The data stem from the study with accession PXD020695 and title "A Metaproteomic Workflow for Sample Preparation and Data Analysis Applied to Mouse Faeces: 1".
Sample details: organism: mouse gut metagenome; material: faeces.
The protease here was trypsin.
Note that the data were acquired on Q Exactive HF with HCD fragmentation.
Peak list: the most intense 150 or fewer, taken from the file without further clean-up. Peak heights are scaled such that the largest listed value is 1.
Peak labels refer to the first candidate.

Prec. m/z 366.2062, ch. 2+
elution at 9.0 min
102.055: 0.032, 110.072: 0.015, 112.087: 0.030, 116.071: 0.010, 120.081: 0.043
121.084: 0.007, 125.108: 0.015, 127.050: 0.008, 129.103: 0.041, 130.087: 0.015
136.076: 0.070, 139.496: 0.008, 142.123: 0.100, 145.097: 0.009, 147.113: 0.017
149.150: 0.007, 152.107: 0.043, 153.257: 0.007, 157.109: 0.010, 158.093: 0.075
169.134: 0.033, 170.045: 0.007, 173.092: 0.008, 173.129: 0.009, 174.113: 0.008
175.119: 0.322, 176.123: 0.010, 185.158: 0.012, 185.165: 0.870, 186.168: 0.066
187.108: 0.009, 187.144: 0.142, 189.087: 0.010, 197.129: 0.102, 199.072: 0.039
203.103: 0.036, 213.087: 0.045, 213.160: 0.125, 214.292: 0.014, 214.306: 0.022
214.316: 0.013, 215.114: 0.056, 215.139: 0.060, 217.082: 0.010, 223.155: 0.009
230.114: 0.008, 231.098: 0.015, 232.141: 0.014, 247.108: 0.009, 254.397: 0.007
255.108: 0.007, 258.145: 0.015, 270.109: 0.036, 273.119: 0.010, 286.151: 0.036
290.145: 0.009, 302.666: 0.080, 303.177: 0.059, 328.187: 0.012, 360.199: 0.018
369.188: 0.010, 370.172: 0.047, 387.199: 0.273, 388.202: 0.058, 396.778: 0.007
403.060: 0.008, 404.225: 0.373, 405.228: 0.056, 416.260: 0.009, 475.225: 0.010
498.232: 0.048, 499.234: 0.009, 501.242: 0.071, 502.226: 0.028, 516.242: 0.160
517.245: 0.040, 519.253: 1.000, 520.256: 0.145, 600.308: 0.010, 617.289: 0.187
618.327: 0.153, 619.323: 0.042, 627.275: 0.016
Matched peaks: 175.119: y1 +R, 232.141: y2 +G, 303.177: y3 +A, 404.225: y4 +T, 519.253: y5 +D, 618.327: y6 +V, 213.160: b2 +LV, 328.187: b3 +D, 157.109: y1-H2O, 158.093: y1-NH3, 215.114: y2-NH3, 286.151: y3-NH3, 387.199: y4-NH3, 501.242: y5-H2O, 502.226: y5-NH3, 600.308: y6-H2O, 185.165: a2, 145.097: internal TA-CO, 173.092: internal TA, 189.087: internal DT-CO, 199.072: internal DT-H2O, 217.082: internal DT, 230.114: internal TAG, 112.087: immonium R-NH3, 176.123: y1 isotope, 186.168: a2 isotope, 388.202: y4-NH3 isotope, 405.228: y4 isotope, 520.256: y5 isotope
Match: LVDTAGR - 50% or IVDTAGR - 50%
Observed mass: 730.398 Da